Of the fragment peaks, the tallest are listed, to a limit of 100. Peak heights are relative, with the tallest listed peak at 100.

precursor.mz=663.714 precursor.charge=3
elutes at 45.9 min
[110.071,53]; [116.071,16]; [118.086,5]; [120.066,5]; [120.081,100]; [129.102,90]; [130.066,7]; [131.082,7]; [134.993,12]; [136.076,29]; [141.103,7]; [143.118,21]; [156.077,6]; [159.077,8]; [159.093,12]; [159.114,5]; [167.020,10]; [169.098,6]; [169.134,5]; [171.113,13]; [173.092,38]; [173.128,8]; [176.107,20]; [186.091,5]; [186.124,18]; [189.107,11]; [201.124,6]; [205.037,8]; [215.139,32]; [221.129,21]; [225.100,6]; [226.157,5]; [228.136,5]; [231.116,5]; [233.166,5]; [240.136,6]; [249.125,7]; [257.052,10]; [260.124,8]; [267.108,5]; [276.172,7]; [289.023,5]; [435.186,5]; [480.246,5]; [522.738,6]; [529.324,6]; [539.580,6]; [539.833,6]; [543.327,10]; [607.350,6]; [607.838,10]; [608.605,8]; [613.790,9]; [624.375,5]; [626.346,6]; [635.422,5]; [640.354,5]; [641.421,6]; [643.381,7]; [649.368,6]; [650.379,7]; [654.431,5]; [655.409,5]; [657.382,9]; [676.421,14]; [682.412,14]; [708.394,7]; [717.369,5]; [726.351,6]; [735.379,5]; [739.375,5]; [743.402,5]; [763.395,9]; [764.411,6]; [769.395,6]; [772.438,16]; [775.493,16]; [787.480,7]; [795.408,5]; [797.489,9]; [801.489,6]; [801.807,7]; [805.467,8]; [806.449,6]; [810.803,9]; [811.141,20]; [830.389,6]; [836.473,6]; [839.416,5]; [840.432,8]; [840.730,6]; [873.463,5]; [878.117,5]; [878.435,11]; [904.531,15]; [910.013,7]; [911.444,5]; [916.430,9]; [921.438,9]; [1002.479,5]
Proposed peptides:
1. AVFKKTVSSHEVFLQRL 0.90
Modified residues: none; Elemental formula: C92H149N25O24; Monoisotopic mass: 1988.1207 Da; Explained intensity: 26%; Bond coverage: 7 of 16; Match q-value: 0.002; Organism: Homo sapiens; Precursor neutral mass: 1988.120 Da; Residues whose order the peaks leave open: A1-V2, T6-H10, F13-L17
Ions assigned: 110.071 [imm H]; 120.081 [imm F]; 143.118 [a2]; 171.113 [b2]; 607.838 [b11^2+]; 657.382 [b12^2+]; 676.421 [y5]; 708.394 [y12^2+]; 772.438 [y13^2+]; 775.493 [y6]; 836.473 [y14^2+]; 904.531 [y7]; 910.013 [y15^2+]

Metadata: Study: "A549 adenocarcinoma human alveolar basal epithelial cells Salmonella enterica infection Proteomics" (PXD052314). Species in the dataset: Escherichia coli and Homo sapiens. Conditions of this sample: strain: A549; material: cells. No protease was added before measurement. The peptide ions were fragmented by HCD; the mass spectrometer was Orbitrap Exploris 480.